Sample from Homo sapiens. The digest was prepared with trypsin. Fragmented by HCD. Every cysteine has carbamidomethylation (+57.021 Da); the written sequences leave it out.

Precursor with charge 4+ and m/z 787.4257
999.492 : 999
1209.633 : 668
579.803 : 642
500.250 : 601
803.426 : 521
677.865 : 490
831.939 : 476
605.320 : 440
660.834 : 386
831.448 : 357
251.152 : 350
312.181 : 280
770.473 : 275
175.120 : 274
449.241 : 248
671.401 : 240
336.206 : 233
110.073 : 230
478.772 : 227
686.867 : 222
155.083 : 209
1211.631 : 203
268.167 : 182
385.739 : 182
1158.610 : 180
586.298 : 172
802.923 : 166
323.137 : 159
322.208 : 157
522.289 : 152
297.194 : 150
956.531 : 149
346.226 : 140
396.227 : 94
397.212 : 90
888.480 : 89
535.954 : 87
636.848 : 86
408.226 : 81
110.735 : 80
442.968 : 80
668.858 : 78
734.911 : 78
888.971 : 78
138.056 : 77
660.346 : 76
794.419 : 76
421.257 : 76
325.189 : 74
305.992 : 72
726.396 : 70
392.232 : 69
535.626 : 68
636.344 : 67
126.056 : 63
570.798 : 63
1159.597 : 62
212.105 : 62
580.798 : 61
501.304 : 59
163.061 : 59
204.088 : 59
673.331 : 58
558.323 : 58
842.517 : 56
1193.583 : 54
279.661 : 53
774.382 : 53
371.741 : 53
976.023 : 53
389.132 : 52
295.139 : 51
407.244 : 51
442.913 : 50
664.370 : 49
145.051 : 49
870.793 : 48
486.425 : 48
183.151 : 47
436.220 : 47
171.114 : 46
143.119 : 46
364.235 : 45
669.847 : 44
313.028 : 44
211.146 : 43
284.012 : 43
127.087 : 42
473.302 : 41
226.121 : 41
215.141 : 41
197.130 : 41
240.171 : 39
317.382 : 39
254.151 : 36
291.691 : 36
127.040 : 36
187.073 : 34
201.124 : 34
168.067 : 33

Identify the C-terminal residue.
That is arginine (R).

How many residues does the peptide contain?
29 residues long.

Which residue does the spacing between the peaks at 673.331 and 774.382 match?
A residue mass of 101.048, that of threonine (T), matches the observed gap of 101.051.

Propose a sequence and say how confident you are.
HLLHGLVADSN(deam)LTLGPGLQPLPQTSHHHR (almost certain)

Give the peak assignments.
  110.073 imm(H)
  127.087 int GP-CO
  143.119 int GL-CO
  155.083 int GP
  171.114 int GL
  175.120 y1
  183.151 int PL-CO
  187.073 int AD
  197.130 int LT-H2O
  211.146 int PL
  212.105 int GPG
  215.141 int LT
  226.121 int QP
  251.152 b2
  268.167 int LGP
  279.661 b5²⁺
  312.181 y2
  325.189 int LGPG
  336.206 b6²⁺
  346.226 b3-H2O
  364.235 b3
  385.739 b7²⁺
  389.132 int ADSN(deam)
  396.227 int PGLQ
  407.244 int HGLV
  421.257 b8²⁺
  449.241 y3
  478.772 b9²⁺
  500.250 y8²⁺
  522.289 b10²⁺
  535.626 y14³⁺
  558.323 b5
  570.798 b11-H2O²⁺
  579.803 b11²⁺
  586.298 y4
  605.320 y10²⁺
  636.344 b12²⁺
  636.848 b12²⁺ M+1
  660.346 y11-H2O²⁺
  660.834 y11-NH3²⁺
  671.401 b6
  673.331 y5
  677.865 b13-H2O²⁺
  686.867 b13²⁺
  770.473 b7
  774.382 y6
  794.419 y14-NH3²⁺
  802.923 y14²⁺
  831.448 y15²⁺
  956.531 b9
  999.492 y8
  1158.610 b11
  1209.633 y10